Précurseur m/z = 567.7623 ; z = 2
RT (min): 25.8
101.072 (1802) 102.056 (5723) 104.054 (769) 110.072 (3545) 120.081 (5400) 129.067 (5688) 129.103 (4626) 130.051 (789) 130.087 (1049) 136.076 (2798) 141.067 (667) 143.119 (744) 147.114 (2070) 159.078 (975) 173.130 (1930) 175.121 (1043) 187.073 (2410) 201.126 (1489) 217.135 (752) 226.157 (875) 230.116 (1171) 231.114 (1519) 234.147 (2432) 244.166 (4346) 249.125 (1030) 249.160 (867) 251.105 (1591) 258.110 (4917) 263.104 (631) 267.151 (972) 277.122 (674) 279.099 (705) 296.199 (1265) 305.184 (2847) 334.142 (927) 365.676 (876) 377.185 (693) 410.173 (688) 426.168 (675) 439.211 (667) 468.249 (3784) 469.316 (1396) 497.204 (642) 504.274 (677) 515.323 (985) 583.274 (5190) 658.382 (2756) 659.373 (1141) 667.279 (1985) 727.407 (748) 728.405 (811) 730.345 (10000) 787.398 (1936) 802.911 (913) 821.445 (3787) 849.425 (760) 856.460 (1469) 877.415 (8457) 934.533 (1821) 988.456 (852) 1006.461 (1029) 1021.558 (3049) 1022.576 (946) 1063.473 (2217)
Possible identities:
1. AGEFFDYASK (secure, 99%)
PTMs: none; Calculated monoisotopic mass: 1133.5029 Da; Explained intensity: 66%
Fragment annotation: {"y1": 147.114, "y2": 234.147, "y3": 305.184, "y4": 468.249, "y5": 583.274, "y6": 730.345, "y6++": 365.676, "y7": 877.415, "y7++": 439.211, "y8": 1006.461, "y9": 1063.473, "b2": 129.067, "b3": 258.110, "b6": 667.279, "y1-H2O": 129.103, "y1-NH3": 130.087, "y8-H2O": 988.456, "a2": 101.072, "a3": 230.116, "internal-AS-H2O": 141.067, "internal-AS": 159.078, "internal-GE": 187.073, "internal-EF-CO": 249.125, "internal-DY-CO": 251.105, "internal-FD": 263.104, "internal-EF": 277.122, "internal-DY": 279.099, "internal-GEF": 334.142, "internal-FFD": 410.173, "internal-FDY": 426.168, "internal-FDYA": 497.204, "immonium E": 102.056, "immonium F": 120.081, "immonium Y": 136.076}

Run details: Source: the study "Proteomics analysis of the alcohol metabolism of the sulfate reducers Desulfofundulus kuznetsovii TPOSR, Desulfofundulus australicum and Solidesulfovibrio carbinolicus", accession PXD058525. Experimental condition: material: cells; genotype: wild type; treatment: electron donor: ethanol; dose: 20 mM; medium: sulfate basal medium with cobalt and vitamin B12; time: mid-exponential phase. Peptides were produced with trypsin as the protease. Spectra were acquired by HCD fragmentation; the instrument was Orbitrap Exploris 480.